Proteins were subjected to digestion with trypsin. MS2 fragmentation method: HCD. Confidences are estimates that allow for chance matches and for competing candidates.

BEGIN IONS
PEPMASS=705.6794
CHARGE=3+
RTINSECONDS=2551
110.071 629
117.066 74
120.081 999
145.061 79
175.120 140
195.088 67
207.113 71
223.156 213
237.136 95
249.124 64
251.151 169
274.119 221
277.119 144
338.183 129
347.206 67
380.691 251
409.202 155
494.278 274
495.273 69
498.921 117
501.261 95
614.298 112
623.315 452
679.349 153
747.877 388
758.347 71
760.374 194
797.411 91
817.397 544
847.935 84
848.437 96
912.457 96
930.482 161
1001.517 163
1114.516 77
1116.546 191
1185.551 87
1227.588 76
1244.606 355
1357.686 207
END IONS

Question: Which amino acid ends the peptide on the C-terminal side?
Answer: The residue is arginine (R).

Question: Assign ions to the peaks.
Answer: 175.120 = y1 | 347.206 = y3 | 494.278 = y4 | 623.315 = y5 | 760.374 = y6 | 380.691 = y6^2 | 817.397 = y7 | 409.202 = y7^2 | 930.482 = y8 | 1001.517 = y9 | 501.261 = y9^2 | 1116.546 = y10 | 1244.606 = y11 | 1357.686 = y12 | 679.349 = y12^2 | 747.877 = y13^2 | 797.411 = y14^2 | 847.935 = y15^2 | 912.457 = y16^2 | 145.061 = b2 | 758.347 = b7 | 1114.516 = b10 | 1185.551 = b11 | 1227.588 = y11-NH3 | 614.298 = y11-NH3^2 | 274.119 = b3-H2O | 117.066 = a2 | 195.088 = internal GH | 223.156 = internal HI-CO | 237.136 = internal VH | 249.124 = internal FE-CO | 251.151 = internal HI | 277.119 = internal FE | 338.183 = internal TVH | 110.071 = H immonium | 120.081 = F immonium | 848.437 = y15^2+i

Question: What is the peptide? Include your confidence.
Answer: GSFETVHIQDALGHEFATR 99%

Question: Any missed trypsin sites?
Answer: Missed sites: 0.

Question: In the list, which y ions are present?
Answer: y1, y3, y4, y5, y6, y7, y8, y9, y10, y11, y12, y13, y14, y15 and y16.

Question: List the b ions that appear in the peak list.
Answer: b2, b7, b10 and b11.